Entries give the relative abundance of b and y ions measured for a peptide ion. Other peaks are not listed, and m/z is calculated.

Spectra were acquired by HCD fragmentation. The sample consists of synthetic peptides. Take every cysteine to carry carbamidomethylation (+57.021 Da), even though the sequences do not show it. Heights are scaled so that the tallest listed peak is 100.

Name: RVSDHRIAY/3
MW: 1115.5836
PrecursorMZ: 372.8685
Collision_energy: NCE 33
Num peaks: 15
182.081 39 y1
253.118 8 y2
256.177 10 b2
298.151 8 b5++
330.185 9 y5++
343.209 10 b3
376.202 100 b6++
432.744 18 b7++
458.236 91 b4
468.262 10 b8++
522.303 24 y4
595.295 11 b5
659.362 11 y5
774.389 2 y6
861.421 2 y7

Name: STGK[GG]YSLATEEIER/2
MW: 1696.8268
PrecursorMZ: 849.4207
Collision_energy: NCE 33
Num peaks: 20
175.119 11 y1
189.087 5 b2
304.162 4 y2
417.246 8 y3
488.246 11 b4
546.288 10 y4
651.310 7 b5
675.331 9 y5
726.870 4 y11++
738.342 2 b6
755.381 2 y12++
776.378 27 y6
847.416 49 y7
851.426 2 b7
922.463 1 b8
960.500 31 y8
1047.532 89 y9
1210.595 100 y10
1452.733 2 y11
1509.754 5 y12

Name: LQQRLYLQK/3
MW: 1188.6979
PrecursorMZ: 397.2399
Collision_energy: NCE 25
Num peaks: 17
147.113 17 y1
242.150 15 b2
263.658 3 b4++
275.171 6 y2
276.163 1 y4++
388.255 7 y3
401.732 4 b6++
410.756 4 y6++
474.785 97 y7++
522.303 3 b8++
526.310 3 b4
538.814 100 y8++
551.319 9 y4
639.394 2 b5
664.403 3 y5
802.457 18 b6
915.541 2 b7

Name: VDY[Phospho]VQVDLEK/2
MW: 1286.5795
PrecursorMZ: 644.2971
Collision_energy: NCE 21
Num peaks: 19
147.113 24 y1
215.103 69 b2
276.155 22 y2
389.239 28 y3
458.132 91 b3
504.266 81 y4
537.249 7 y8++
557.201 67 b4
594.763 83 y9++
603.335 73 y5
685.259 47 b5
731.393 100 y6
784.328 34 b6
830.462 57 y7
899.355 17 b7
1012.439 10 b8
1073.491 84 y8
1141.481 13 b9
1188.518 46 y9

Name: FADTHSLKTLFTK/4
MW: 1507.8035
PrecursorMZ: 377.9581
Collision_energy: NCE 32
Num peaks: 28
147.113 68 y1
219.113 15 b2
248.160 100 y2
254.660 4 y4++
286.627 3 b5++
305.184 2 y5++
334.140 4 b3
358.882 5 y9+++
369.231 9 y6++
392.564 8 y10+++
395.229 93 y3
421.224 10 b11+++
430.907 6 y11+++
454.586 9 y12+++
469.289 9 y8++
508.313 45 y4
537.819 28 y9++
557.798 2 b10++
572.246 2 b5
588.343 20 y10++
609.361 51 y5
645.856 23 y11++
659.278 3 b6
737.456 18 y6
850.540 10 y7
900.457 1 b8
937.572 24 y8
1074.631 1 y9

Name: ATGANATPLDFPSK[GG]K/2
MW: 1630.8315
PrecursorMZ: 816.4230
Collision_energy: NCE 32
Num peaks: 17
147.113 5 y1
173.092 3 b2
230.114 8 b3
301.151 7 b4
389.251 15 y2
415.194 9 b5
476.283 10 y3
486.231 6 b6
573.336 76 y4
587.278 4 b7
720.404 29 y5
835.431 14 y6
948.515 4 y7
1045.568 100 y8
1146.615 21 y9
1217.652 8 y10
1331.695 4 y11